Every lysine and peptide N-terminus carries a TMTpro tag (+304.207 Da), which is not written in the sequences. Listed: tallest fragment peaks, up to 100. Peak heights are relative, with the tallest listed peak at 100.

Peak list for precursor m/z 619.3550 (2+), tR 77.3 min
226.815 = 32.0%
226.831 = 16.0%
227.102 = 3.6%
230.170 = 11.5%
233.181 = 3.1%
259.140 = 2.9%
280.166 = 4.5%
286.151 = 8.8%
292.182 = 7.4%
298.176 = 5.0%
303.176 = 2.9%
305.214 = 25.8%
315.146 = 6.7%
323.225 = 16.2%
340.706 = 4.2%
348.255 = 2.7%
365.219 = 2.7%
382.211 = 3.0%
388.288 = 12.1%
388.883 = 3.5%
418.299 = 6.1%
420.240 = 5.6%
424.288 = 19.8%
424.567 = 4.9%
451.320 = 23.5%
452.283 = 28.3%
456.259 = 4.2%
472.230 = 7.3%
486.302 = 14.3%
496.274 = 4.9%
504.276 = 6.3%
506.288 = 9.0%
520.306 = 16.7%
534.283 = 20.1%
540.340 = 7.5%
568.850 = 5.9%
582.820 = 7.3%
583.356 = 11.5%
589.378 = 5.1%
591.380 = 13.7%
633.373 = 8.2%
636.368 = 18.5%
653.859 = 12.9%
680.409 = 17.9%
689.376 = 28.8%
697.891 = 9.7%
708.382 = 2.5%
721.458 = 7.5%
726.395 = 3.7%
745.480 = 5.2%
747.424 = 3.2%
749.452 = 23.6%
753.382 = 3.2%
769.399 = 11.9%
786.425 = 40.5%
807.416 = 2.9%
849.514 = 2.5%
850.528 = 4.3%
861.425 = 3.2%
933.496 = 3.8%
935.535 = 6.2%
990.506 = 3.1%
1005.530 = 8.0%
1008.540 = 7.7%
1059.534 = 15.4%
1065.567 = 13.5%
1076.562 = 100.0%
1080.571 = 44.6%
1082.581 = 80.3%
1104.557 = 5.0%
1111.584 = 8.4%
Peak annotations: 303.176 y_2 +QR; 689.376 y_5 +SLW; 786.425 y_6 +P; 452.283 b_1 +F; 636.368 b_3 +PS; 749.452 b_4 +L; 935.535 b_5 +W; 286.151 y_2-NH3; 472.230 y_3-NH3; 769.399 y_6-NH3; 424.288 a_1; 721.458 a_4; 280.166 int(PSL-H2O); 298.176 int(PSL); 305.214 intact tag
Possible peptides: {"FPSLWQR": "95%"}
Modifications: only the fixed ones
Elemental formula: C53[13C]7H89N13[15N]2O13
Mass error: +1.2 ppm
Matched intensity: 27%
Backbone bonds with an ion: 5 of 6
Observed mass: 1236.695 Da
Stretches of unproven order: Q6-R7

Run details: The sample was digested using trypsin. Spectra from Orbitrap Fusion Lumos.